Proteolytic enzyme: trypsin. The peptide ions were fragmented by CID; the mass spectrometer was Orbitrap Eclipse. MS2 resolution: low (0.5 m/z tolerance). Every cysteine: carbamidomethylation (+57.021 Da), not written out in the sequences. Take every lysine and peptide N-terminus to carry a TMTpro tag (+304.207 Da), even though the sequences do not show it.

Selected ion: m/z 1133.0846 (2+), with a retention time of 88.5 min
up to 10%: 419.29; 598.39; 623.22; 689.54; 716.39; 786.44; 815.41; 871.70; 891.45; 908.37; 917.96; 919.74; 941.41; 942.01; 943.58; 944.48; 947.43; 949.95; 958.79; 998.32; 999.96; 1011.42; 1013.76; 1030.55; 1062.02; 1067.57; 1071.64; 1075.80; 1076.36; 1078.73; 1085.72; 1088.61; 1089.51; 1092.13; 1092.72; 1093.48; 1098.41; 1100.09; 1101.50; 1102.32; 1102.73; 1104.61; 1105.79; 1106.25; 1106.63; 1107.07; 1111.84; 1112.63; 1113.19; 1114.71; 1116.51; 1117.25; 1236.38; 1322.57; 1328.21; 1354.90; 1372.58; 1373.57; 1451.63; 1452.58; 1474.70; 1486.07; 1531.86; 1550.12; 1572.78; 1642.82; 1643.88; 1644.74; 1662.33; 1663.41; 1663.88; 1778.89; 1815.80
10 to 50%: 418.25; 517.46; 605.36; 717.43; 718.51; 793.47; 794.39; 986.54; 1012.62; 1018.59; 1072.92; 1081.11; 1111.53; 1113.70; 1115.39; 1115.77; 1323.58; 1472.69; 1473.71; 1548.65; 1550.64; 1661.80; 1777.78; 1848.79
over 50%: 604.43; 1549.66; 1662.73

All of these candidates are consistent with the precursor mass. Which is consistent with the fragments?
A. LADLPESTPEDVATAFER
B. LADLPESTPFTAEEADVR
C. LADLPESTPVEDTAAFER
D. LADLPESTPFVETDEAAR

(A)
b and y ions matched: 14 for A, 10 for B, 10 for C and 10 for D.

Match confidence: 99%
Ions assigned: {"418.25": "b(1)", "419.29": "b(1) iso1", "604.43": "b(3)", "605.36": "b(3) iso1", "623.22": "y(5)", "689.54": "a(4)", "717.43": "b(4)", "718.51": "b(4) iso1", "786.44": "a(5)", "793.47": "y(7)", "794.39": "y(7) iso1", "891.45": "y(8)-NH3", "908.37": "y(8)", "943.58": "b(6)", "944.48": "b(6) iso1", "1012.62": "b(7)-H2O", "1013.76": "b(7)-H2O iso1", "1030.55": "b(7)", "1113.70": "b(8)-H2O", "1114.71": "b(8)-H2O iso1", "1322.57": "y(12)", "1451.63": "y(13)", "1452.58": "y(13) iso1", "1472.69": "b(11)", "1548.65": "y(14)", "1642.82": "b(13)", "1644.74": "y(15)-NH3", "1661.80": "y(15)"}